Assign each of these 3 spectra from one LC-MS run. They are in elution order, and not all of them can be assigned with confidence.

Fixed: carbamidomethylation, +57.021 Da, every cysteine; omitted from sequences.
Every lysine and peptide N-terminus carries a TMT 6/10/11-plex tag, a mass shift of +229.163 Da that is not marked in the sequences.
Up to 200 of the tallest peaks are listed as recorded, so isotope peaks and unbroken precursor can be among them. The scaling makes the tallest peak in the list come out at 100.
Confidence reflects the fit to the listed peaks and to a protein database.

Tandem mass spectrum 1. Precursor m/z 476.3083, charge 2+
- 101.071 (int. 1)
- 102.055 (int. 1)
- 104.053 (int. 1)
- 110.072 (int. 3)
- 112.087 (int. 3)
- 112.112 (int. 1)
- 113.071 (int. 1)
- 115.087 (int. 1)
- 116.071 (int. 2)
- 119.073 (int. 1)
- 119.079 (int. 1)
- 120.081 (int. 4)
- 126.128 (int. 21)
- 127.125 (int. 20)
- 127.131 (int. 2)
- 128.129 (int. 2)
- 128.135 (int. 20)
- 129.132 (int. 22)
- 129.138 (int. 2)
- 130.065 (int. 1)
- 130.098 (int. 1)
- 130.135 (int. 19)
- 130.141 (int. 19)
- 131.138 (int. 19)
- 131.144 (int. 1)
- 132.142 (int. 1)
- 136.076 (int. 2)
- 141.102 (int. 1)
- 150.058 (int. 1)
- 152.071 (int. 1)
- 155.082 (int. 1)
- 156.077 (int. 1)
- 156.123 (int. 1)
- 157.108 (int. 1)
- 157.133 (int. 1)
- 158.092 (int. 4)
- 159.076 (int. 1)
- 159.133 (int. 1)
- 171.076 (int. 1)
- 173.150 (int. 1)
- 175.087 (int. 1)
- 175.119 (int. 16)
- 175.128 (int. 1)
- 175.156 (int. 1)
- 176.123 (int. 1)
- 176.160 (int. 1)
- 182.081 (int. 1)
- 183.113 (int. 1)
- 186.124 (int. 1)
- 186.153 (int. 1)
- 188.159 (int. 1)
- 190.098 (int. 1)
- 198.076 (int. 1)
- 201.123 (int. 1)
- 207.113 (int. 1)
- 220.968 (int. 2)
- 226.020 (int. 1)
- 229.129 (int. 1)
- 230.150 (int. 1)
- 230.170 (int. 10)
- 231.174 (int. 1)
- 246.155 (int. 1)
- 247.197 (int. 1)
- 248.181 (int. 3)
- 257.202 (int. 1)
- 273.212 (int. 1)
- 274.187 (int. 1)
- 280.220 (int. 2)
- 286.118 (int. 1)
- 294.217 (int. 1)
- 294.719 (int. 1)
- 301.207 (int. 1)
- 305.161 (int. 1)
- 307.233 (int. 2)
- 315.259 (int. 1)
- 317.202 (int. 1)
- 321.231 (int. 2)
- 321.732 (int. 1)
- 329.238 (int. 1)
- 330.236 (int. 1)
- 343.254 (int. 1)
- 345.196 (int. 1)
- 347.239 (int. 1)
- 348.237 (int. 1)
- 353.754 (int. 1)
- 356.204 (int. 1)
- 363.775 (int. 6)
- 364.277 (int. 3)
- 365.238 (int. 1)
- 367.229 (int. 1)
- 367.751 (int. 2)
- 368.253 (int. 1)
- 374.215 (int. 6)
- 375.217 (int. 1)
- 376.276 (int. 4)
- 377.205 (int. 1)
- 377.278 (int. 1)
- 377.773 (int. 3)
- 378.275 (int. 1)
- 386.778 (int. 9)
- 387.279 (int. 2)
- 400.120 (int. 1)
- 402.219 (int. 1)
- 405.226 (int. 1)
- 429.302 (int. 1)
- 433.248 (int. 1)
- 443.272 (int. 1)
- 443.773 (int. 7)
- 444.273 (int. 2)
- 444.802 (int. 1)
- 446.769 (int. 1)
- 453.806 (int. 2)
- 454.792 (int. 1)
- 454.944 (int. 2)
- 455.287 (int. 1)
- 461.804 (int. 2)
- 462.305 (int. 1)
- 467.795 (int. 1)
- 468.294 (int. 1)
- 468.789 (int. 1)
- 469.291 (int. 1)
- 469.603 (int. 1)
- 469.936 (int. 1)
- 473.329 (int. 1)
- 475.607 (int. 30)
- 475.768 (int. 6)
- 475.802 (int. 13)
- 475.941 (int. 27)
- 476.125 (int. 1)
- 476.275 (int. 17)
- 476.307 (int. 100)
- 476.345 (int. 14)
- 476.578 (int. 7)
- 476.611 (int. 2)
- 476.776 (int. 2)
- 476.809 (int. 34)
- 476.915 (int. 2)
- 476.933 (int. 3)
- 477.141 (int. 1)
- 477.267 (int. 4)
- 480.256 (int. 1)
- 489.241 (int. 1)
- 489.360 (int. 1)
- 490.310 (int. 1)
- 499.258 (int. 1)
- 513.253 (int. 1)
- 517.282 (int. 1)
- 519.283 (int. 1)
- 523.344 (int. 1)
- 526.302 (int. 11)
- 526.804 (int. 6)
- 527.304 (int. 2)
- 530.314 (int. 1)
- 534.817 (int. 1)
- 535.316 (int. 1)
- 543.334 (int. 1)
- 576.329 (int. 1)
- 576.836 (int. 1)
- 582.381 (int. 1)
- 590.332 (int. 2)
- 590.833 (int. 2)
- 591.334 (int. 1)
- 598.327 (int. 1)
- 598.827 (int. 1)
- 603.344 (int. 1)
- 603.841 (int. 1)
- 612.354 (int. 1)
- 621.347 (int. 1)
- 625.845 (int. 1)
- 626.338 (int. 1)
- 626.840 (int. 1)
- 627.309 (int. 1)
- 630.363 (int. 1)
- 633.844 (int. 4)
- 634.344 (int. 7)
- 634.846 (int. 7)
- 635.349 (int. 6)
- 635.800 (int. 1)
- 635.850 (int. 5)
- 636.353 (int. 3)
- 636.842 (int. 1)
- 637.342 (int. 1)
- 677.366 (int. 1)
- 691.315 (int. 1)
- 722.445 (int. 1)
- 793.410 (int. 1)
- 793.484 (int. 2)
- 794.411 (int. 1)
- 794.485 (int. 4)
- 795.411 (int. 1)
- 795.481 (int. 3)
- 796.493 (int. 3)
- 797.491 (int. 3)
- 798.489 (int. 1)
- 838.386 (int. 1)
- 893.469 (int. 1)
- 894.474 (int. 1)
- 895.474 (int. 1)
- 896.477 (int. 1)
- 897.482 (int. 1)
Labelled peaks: -
Proposed sequence: none found
Precursor neutral mass: 950.602 Da

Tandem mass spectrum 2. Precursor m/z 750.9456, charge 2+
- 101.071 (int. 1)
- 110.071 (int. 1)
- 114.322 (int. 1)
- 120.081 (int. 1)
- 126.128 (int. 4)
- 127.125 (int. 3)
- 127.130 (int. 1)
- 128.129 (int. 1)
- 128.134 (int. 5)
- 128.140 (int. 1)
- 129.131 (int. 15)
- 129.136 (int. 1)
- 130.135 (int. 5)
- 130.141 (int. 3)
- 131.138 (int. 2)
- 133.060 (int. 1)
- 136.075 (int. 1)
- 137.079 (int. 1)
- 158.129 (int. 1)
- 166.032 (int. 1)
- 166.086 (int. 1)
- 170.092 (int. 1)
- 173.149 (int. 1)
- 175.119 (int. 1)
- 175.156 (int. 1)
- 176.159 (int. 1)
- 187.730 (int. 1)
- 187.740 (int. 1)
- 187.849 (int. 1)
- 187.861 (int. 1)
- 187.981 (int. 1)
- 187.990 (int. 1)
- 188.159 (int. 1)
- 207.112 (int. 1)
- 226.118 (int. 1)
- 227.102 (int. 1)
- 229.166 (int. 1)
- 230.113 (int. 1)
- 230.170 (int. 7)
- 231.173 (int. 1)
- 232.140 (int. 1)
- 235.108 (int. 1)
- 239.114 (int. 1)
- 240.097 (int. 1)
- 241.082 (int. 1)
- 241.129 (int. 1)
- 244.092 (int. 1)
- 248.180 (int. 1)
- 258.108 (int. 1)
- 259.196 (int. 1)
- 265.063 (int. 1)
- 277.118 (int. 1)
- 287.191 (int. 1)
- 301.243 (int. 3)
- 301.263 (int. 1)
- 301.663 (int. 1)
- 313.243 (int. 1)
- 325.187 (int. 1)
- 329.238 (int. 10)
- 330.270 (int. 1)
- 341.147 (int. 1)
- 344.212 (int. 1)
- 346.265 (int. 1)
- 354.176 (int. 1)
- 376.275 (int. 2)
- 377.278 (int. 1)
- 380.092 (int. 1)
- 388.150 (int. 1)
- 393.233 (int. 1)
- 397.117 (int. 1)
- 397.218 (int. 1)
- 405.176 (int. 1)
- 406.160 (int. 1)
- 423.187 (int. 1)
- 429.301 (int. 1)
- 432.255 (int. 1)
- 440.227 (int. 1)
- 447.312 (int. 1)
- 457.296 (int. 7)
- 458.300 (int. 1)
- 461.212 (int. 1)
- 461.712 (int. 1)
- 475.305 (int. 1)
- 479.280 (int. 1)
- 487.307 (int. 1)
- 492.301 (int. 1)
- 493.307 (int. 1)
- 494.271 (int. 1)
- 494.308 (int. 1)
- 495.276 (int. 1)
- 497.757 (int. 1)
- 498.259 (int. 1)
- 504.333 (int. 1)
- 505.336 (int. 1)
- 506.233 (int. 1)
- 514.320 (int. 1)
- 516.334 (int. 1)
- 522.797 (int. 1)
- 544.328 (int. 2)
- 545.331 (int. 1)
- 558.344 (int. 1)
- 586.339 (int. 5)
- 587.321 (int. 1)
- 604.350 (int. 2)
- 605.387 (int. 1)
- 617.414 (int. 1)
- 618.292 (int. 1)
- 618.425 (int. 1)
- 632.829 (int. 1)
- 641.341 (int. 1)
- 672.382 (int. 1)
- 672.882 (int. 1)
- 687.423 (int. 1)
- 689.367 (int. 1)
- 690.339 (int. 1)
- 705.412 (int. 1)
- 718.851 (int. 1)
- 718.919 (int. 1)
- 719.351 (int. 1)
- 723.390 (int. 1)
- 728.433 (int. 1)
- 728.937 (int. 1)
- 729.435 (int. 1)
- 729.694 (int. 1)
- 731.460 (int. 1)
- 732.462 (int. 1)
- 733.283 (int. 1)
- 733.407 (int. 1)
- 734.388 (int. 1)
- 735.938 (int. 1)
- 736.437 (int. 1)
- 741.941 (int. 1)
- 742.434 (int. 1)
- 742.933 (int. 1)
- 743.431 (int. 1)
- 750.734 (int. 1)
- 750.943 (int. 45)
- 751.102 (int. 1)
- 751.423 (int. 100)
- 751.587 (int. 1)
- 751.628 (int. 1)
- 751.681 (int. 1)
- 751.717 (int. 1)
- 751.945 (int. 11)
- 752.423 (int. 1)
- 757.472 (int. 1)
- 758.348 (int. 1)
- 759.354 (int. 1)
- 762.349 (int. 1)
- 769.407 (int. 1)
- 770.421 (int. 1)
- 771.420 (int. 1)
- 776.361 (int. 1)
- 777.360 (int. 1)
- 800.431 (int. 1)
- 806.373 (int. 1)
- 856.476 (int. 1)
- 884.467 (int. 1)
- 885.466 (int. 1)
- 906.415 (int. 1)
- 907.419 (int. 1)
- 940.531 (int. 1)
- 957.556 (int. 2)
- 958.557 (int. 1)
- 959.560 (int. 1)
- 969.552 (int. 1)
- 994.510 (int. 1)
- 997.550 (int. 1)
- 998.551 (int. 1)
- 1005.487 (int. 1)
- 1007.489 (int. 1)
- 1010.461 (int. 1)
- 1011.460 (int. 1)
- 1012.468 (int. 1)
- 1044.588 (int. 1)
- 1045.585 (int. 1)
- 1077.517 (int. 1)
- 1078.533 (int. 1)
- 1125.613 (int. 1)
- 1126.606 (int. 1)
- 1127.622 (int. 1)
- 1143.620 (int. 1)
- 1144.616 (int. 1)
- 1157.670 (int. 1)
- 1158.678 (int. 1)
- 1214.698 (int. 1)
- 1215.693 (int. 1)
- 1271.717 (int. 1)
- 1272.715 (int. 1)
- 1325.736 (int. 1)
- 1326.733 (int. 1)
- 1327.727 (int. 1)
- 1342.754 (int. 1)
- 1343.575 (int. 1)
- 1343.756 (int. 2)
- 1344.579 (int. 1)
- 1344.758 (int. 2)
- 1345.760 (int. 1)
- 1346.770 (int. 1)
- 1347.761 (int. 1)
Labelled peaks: -
Proposed sequence: no confident match
Precursor neutral mass: 1499.877 Da

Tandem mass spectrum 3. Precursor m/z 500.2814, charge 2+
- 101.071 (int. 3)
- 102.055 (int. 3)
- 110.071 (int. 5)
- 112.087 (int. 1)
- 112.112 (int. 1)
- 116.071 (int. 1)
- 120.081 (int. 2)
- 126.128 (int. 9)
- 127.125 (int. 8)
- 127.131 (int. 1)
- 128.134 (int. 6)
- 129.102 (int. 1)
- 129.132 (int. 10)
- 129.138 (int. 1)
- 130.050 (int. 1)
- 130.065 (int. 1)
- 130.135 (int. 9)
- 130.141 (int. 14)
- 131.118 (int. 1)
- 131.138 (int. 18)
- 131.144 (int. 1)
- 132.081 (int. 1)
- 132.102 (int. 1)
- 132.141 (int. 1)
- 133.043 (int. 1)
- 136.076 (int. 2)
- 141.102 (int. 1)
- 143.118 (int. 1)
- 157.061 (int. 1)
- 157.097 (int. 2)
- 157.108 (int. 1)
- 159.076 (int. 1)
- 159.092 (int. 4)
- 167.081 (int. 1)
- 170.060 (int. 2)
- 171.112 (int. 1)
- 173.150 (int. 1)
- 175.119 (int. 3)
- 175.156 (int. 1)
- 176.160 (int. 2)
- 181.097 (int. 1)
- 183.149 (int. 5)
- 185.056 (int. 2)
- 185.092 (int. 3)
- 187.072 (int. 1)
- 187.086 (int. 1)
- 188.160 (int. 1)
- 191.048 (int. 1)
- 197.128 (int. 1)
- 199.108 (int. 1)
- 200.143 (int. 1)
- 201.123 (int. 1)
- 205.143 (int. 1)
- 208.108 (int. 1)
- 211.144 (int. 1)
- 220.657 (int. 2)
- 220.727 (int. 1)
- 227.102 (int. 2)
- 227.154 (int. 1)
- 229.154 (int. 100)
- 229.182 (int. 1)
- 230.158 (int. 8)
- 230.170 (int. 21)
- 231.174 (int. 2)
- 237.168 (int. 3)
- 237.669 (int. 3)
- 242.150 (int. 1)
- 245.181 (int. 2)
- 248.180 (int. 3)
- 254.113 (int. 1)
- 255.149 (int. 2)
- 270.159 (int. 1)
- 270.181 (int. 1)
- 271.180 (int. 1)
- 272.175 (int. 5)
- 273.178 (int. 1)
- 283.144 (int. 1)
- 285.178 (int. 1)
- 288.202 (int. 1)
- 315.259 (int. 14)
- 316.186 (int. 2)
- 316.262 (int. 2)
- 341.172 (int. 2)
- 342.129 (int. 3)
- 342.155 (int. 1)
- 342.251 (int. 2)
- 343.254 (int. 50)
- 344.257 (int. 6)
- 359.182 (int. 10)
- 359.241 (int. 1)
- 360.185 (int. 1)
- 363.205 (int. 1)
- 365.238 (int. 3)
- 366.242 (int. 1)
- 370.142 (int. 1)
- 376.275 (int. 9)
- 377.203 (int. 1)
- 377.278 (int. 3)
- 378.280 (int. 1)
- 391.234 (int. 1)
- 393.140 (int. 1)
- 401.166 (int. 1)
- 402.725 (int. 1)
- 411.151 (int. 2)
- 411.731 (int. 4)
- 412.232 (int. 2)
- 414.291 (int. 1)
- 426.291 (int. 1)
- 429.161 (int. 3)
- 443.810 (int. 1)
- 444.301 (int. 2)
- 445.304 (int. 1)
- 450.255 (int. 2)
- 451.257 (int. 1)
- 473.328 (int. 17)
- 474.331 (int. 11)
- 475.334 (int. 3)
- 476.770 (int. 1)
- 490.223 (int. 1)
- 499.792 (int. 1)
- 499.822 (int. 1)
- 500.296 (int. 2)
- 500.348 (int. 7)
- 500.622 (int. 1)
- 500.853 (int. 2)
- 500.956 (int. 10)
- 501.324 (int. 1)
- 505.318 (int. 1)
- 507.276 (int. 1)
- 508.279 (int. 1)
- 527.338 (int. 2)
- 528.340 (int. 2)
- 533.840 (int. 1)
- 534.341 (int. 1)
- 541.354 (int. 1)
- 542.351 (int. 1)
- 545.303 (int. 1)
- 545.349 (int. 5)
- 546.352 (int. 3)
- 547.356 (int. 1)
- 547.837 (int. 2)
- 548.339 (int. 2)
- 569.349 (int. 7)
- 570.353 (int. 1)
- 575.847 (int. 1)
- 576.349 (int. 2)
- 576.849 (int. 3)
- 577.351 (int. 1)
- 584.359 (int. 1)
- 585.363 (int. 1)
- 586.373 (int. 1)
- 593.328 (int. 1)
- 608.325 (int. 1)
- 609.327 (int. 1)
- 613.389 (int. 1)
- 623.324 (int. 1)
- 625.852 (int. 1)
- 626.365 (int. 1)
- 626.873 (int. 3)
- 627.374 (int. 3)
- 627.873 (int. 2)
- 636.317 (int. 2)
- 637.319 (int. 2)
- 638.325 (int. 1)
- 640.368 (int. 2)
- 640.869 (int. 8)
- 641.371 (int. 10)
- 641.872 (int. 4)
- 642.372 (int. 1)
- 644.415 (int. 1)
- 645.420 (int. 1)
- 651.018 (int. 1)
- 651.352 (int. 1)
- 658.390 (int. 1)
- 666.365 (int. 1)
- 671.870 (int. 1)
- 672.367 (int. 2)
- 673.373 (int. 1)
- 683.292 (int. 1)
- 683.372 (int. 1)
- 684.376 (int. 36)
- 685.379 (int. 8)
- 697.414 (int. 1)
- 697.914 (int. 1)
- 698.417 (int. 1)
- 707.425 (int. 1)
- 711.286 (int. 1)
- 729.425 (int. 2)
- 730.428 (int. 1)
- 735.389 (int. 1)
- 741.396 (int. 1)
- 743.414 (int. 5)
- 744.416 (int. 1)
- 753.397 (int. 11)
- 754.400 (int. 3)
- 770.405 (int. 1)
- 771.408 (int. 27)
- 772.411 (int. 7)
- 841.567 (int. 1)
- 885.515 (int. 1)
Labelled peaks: 102.055 imm E, 126.128 tag reporter, 127.125 tag reporter, 127.131 tag reporter, 128.134 tag reporter, 129.132 tag reporter, 129.138 tag reporter, 130.135 tag reporter, 130.141 tag reporter, 131.138 tag reporter, 131.144 tag reporter, 132.102 y1, 157.097 int. SP-CO, 167.081 int. SP-H2O, 185.092 int. SP, 199.108 int. PE-CO, 211.144 y2-H2O, 227.102 int. PE, 229.154 y2, 230.158 y2 13C, 230.170 cleaved tag, 231.174 cleaved tag 13C, 315.259 a1, 316.186 y3, 316.262 a1 13C, 342.129 int. PED, 343.254 b1, 344.257 b1 13C, 429.161 int. PEDS, 541.354 a3, 569.349 b3, 570.353 b3 13C, 666.365 b4-H2O, 684.376 b4, 685.379 b4 13C, 743.414 a5, 744.416 a5 13C, 753.397 b5-H2O, 754.400 b5-H2O 13C, 771.408 b5, 772.411 b5 13C
Proposed sequence: IPEDSPI
Match probability: 0.55
Also possible: anything else (0.45)
Precursor neutral mass: 998.548 Da

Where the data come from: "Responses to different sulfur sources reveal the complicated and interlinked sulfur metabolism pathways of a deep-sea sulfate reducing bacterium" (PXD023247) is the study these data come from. Sample source (organism): Oceanidesulfovibrio marinus. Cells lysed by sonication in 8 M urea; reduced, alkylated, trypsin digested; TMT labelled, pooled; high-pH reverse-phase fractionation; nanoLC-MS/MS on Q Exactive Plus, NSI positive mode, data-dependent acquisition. Experimental condition: run type: fraction series; strain: CS1; material: cells. For digestion, trypsin was used. Fragmentation: HCD; instrument: Q Exactive Plus.